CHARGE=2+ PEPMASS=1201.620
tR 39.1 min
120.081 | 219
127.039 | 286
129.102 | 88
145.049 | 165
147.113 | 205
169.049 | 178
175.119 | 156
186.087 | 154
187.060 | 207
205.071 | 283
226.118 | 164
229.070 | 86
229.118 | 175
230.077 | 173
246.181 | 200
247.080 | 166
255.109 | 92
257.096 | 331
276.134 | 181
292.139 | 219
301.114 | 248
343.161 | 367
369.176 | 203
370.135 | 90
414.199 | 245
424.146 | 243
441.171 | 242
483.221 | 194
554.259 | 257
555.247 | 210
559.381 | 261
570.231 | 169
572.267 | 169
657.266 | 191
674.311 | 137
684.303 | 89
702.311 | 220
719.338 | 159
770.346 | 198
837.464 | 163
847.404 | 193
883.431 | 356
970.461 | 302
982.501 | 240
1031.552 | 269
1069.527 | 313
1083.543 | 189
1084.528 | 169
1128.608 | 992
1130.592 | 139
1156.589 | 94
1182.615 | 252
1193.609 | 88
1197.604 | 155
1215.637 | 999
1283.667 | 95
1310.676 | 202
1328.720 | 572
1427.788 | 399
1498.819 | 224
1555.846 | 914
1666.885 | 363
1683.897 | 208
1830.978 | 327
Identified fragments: 147.113 -> y1 +K | 246.181 -> y2 +V | 559.381 -> y5 +SLL | 837.464 -> y7 +YD | 1031.552 -> y8 +H[+57.0215] | 1128.608 -> y9 +P | 1215.637 -> y10 +S | 1328.720 -> y11 +I | 1427.788 -> y12 +V | 1498.819 -> y13 +A | 1555.846 -> y14 +G | 1683.897 -> y15 +Q | 1830.978 -> y16 +F | 229.118 -> b2 +LD | 343.161 -> b3 +N | 414.199 -> b4 +A | 572.267 -> b6 +SA | 719.338 -> b7 +F | 129.102 -> y1-H2O | 1666.885 -> y15-NH3 | 483.221 -> b5-H2O | 554.259 -> b6-H2O | 702.311 -> b7-NH3 | 186.087 -> internal-NA | 230.077 -> internal-DN | 276.134 -> internal-FQ | 292.139 -> internal-PH[+57.0215] | 301.114 -> internal-DNA | 570.231 -> internal-PH[+57.0215]YD | 657.266 -> internal-PH[+57.0215]YDS | 770.346 -> internal-PH[+57.0215]YDSL | 120.081 -> Imm-F
Peptide call: LDNASAFQGAVISPH[+57.0215]YDSLLVK
Est. probability: 90%
Calculated mass: 2401.2278 Da | Explained intensity: 61% | Bond coverage: 16 of 21 | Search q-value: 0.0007 | Measured neutral mass: 2401.225 Da | Residues whose order the peaks leave open: L1-D2, S5-A6, Y16-D17, S18-L20

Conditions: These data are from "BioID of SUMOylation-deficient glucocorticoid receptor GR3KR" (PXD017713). Sample: Homo sapiens. Conditions of this sample: strain: Flp-In 293 T-REx; material: cells; genotype: BirA*-GR3KR SUMOylation-deficient glucocorticoid receptor (K277,293,703R), tetracycline-inducible; treatment: vehicle (ethanol); time: 6 h; extract: Strep-Tactin biotin pull-down. Digestion of the proteins employed trypsin. Spectra from LTQ Orbitrap Elite, fragmentation method HCD.